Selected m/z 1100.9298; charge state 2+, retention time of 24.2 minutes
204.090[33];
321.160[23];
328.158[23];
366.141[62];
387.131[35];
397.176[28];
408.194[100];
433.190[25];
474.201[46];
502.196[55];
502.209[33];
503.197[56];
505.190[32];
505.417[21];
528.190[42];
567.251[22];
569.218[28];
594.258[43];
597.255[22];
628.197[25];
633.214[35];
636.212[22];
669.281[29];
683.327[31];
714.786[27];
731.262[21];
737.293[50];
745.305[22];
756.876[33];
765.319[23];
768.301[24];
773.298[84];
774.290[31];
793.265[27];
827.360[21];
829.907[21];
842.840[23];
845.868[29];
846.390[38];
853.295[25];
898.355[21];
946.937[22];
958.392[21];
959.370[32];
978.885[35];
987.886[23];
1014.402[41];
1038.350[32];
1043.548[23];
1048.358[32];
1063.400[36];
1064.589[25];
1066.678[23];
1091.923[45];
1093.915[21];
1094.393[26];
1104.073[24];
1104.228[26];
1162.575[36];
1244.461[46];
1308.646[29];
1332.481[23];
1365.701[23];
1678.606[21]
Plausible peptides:
1) PETC(pam)PC(pam)PSGGSC(pam)TC(pam)ADSC(pam)K, secure
Monoisotopic mass: 2199.8363 Da
Mass error: +4.0 ppm
Intensity explained: 32%
Bond coverage: 11 of 18
From protein: Metallothionein-3 (MT3, P25713)
Position in protein: 3-21
Termini: one end was not made by the enzyme
Order taken from the database: P1-E2, T3-C4, P5-C6, P7-S8, G10-C12, C18-K19
What each peak is:
204.090[33] <?>;
321.160[23] <y_2>;
328.158[23] <?>;
366.141[62] <?>;
387.131[35] <?>;
397.176[28] <?>;
408.194[100] <y_3>;
433.190[25] <?>;
474.201[46] <a_4>;
502.196[55] <b_4>;
502.209[33] <?>;
503.197[56] <?>;
505.190[32] <?>;
505.417[21] <?>;
528.190[42] <?>;
567.251[22] <?>;
569.218[28] <?>;
594.258[43] <y_5>;
597.255[22] <?>;
628.197[25] <?>;
633.214[35] <?>;
636.212[22] <?>;
669.281[29] <?>;
683.327[31] <?>;
714.786[27] <y_13²⁺>;
731.262[21] <?>;
737.293[50] <?>;
745.305[22] <a_6>;
756.876[33] <?>;
765.319[23] <?>;
768.301[24] <y_6>;
773.298[84] <b_6>;
774.290[31] <?>;
793.265[27] <?>;
827.360[21] <?>;
829.907[21] <?>;
842.840[23] <?>;
845.868[29] <?>;
846.390[38] <?>;
853.295[25] <?>;
898.355[21] <?>;
946.937[22] <?>;
958.392[21] <?>;
959.370[32] <?>;
978.885[35] <y_17-H2O²⁺>;
987.886[23] <y_17²⁺>;
1014.402[41] <b_9>;
1038.350[32] <?>;
1043.548[23] <?>;
1048.358[32] <?>;
1063.400[36] <?>;
1064.589[25] <?>;
1066.678[23] <?>;
1091.923[45] <precursor-H2O²⁺>;
1093.915[21] <?>;
1094.393[26] <?>;
1104.073[24] <?>;
1104.228[26] <?>;
1162.575[36] <?>;
1244.461[46] <y_11>;
1308.646[29] <?>;
1332.481[23] <b_12>;
1365.701[23] <?>;
1678.606[21] <b_15>

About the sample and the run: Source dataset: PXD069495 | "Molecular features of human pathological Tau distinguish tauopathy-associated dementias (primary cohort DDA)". Source organism: Homo sapiens. Recorded for this sample: material: cerebral cortex; clinical group: chronic traumatic encephalopathy; extract: sarkosyl-insoluble fraction. Digest: trypsin. Instrument for these spectra: timsTOF Pro.